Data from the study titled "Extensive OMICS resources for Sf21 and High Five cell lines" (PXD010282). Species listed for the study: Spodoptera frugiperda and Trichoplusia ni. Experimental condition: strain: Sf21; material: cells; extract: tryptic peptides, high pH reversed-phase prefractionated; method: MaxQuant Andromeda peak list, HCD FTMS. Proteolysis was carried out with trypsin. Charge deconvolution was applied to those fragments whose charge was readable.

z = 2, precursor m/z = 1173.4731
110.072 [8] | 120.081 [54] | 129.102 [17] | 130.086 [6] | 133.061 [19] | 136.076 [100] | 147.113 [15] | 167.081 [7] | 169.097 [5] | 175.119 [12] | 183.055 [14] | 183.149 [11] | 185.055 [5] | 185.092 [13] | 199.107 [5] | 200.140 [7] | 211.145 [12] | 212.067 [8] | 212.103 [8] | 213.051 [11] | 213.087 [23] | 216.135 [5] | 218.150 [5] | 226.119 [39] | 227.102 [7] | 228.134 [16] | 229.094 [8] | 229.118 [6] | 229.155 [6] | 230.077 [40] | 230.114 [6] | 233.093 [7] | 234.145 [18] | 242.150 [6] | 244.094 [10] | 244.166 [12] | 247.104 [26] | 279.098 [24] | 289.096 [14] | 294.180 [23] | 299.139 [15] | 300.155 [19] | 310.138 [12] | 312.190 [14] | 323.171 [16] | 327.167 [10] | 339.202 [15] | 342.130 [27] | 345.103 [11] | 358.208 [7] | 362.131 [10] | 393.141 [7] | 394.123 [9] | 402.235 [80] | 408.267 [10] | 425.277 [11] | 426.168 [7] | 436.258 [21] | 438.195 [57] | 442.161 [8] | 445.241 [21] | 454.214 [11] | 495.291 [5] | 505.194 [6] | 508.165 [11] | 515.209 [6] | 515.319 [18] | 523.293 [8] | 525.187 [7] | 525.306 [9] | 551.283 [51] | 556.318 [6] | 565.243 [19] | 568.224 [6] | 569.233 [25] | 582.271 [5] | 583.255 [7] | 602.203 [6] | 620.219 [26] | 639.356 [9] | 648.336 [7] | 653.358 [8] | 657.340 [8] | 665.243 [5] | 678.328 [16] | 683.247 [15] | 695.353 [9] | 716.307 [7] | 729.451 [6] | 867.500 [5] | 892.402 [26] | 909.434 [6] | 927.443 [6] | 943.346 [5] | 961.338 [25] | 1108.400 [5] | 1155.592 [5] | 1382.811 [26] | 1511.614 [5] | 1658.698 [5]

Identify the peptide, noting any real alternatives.
DPPQIPDEPEDYDFYYDNN [firm]

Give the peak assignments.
{"120.081": "imm F", "133.061": "y1", "136.076": "imm Y", "185.092": "a2", "213.087": "b2", "229.094": "y2-H2O", "230.077": "y2-NH3", "247.104": "y2", "310.138": "b3", "323.171": "int. PPQ", "339.202": "int. PQI", "342.130": "int. PDE", "345.103": "y3-NH3", "362.131": "y3", "393.141": "int. YDN", "394.123": "int. DYD", "426.168": "int. YDF", "436.258": "int. PPQI", "438.195": "b4", "442.161": "int. YYD", "505.194": "int. PEDY", "508.165": "y4-NH3", "525.187": "y4", "551.283": "b5", "568.224": "int. PDEPE", "620.219": "int. PEDYD", "648.336": "b6", "683.247": "int. PDEPED", "892.402": "b8", "1511.614": "b13", "1658.698": "b14"}

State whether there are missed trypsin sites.
None.

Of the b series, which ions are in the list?
b2, b3, b4, b5, b6, b8, b13 and b14.

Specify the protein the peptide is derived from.
Engulfment and cell motility protein 1 (LOC118265391, A0A9R0CYY0, Spodoptera frugiperda), residues 722 to 740; the same sequence is also encoded elsewhere (other genes: 1).